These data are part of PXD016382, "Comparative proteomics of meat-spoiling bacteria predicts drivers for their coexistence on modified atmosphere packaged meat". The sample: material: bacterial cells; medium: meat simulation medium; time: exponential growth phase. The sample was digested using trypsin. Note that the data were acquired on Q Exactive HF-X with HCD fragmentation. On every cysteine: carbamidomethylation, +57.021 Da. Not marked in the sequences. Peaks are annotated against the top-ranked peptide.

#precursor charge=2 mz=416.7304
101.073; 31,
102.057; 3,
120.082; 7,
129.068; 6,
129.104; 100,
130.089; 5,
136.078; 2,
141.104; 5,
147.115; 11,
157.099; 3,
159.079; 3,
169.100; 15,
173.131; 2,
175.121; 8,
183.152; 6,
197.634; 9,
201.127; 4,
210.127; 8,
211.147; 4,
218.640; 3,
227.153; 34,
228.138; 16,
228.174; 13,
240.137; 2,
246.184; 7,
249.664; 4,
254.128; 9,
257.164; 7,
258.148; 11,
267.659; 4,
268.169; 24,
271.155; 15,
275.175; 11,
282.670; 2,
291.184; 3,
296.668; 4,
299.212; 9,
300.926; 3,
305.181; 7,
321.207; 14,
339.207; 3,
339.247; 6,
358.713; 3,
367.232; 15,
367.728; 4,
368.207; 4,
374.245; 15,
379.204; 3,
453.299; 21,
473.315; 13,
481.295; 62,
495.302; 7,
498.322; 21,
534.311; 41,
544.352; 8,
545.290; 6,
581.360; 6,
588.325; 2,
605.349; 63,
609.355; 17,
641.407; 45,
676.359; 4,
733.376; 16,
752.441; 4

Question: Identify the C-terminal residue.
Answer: K (lysine).

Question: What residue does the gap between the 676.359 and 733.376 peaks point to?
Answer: Between the peaks lies a gap of 57.017, matching glycine (G), for which the residue mass is 57.021.

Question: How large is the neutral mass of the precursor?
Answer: The calculation (m/z − 1.00728) × 2 returns 831.446 Da.

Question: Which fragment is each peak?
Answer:
y1 147.12
y2 246.18
y6 676.36
y7 733.38
b2 157.10
y1-NH3 130.09
y2-H2O 228.17
a2 129.10

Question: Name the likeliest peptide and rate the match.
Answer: VGDDVTVK
Assignment confidence: 98%
Apparently also in the isolation window: NRPIQPAVVQK [z=3] - b2 271.16, y2 275.18, b3 368.21, y3 374.25, y4 473.32, b4 481.30, y5 544.35, b5 609.36, y6 641.41